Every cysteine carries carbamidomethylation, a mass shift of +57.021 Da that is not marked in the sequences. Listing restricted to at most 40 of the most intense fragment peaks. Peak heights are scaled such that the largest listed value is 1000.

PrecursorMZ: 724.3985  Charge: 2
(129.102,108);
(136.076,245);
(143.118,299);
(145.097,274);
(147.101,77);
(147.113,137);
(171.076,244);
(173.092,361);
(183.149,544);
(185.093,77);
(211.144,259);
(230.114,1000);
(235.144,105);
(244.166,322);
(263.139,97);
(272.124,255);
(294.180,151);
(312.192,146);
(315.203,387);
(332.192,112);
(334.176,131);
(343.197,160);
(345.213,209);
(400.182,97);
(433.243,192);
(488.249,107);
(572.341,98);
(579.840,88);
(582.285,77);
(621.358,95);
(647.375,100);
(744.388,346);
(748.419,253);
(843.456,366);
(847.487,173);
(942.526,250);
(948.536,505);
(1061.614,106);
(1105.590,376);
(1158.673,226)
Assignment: TAGIYVVGDQVTPK (fairly confident, 90%)
Modifications: none | Chemical formula: C65H106N16O21 | Mass error: +7.3 ppm | Measured neutral mass: 1446.782 Da
What each peak is: 129.102 is y1-H2O | 136.076 is imm Y | 145.097 is a2 | 147.113 is y1 | 173.092 is b2 | 230.114 is b3 | 235.144 is int(YV-CO) | 244.166 is y2 | 263.139 is int(YV) | 272.124 is int(VGD) | 315.203 is a4 | 334.176 is int(GIY) | 343.197 is b4 | 345.213 is y3 | 400.182 is int(VGDQ) | 433.243 is int(GIYV) | 488.249 is b5-H2O | 572.341 is y5 | 744.388 is y7 | 843.456 is y8 | 942.526 is y9 | 1105.590 is y10

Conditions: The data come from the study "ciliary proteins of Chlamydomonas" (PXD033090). The specimen is from Chlamydomonas reinhardtii. Sample details: strain: 21gr (CC-1690, mt+); genotype: wild type; material: cilia. Proteolysis: trypsin. Tandem mass spectra were obtained on Q Exactive HF by means of HCD fragmentation.